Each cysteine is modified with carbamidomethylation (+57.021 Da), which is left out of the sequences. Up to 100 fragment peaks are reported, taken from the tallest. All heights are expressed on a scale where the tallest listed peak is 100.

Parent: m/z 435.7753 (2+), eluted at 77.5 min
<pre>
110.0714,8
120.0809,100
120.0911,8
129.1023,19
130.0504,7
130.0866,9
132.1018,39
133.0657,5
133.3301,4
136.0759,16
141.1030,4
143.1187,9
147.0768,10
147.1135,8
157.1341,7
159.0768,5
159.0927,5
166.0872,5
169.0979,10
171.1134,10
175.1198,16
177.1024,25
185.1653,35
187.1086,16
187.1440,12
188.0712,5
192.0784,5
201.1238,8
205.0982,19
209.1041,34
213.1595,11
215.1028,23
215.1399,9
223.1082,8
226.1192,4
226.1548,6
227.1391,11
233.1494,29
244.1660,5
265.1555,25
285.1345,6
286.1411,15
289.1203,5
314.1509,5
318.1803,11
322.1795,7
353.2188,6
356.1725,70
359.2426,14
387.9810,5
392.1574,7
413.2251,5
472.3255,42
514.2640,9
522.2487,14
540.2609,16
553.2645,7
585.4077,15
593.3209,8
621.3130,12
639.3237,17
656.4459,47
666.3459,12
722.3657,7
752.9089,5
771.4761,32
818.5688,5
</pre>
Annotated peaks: y1 (175.1198), y3 (359.2426), y4 (472.3255), y5 (585.4077), y6 (656.4459), y7 (771.4761), b2 (215.1028), b3 (286.1411), a2 (187.1086)
Likeliest peptide: VDAILALR
Confidence: 99%
Chemical formula: C39H71N11O11; Theoretical neutral mass: 869.5335 Da; Precursor error: +3.0 ppm; Matched intensity: 22%; Bond coverage: 6 of 7; Order not shown by the fragments: A6-L7

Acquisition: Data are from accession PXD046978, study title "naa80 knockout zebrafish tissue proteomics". Organism(s): Danio rerio. Conditions of this sample: material: gut; genotype: wild type. For digestion, trypsin was used. Mass spectrometer Orbitrap Exploris 480, fragmentation HCD.